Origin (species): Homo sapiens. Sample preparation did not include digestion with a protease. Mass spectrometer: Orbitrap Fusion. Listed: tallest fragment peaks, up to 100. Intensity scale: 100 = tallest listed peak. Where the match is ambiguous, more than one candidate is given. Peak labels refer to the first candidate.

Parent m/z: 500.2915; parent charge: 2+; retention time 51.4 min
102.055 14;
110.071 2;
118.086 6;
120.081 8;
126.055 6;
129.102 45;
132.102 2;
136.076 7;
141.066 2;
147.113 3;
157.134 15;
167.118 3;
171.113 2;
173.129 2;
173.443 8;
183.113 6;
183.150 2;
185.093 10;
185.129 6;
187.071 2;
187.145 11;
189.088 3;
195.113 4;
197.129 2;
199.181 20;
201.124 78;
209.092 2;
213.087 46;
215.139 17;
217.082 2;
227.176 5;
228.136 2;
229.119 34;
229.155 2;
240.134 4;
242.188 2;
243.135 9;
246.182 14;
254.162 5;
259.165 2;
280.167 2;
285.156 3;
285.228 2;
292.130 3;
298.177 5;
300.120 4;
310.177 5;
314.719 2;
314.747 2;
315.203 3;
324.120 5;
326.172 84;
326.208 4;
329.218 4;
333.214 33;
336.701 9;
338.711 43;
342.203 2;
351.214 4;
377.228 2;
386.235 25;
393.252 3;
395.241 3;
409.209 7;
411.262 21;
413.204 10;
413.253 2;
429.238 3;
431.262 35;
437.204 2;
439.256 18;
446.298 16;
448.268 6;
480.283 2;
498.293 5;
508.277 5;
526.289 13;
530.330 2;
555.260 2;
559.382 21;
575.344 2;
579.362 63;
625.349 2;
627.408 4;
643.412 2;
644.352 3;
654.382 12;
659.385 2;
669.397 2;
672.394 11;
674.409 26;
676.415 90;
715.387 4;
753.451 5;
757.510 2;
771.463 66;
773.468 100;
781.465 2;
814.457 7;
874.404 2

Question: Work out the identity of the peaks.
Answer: 118.086 = y1 +V, 246.182 = y2 +K, 333.214 = y3 +S, 446.298 = y4 +I, 559.382 = y5 +L, 674.409 = y6 +D, 771.463 = y7 +P, 386.235 = y7++, 229.119 = b2 +VE, 326.172 = b3 +P, 229.155 = y2-NH3, 315.203 = y3-H2O, 215.139 = y4-NH3++, 753.451 = y7-H2O, 377.228 = y7-H2O++, 201.124 = a2, 298.177 = a3, 329.218 = internal ISK, 342.203 = internal DLI, 429.238 = internal DLIS, 439.256 = internal PDLI, 526.289 = internal PDLIS, 654.382 = internal PDLISK, 102.055 = imm E

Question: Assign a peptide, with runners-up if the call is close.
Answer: VEPDLISKV
Reliability: very high

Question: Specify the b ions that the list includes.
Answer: b2 and b3.

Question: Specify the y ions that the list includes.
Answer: y1, y2, y3, y4, y5, y6 and y7.

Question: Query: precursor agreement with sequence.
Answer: Theoretical m/z = 500.2897, thus error = +3.6 ppm.

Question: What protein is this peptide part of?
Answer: Integrator complex subunit 1 (INTS1, Q8N201), residues 1536 to 1544.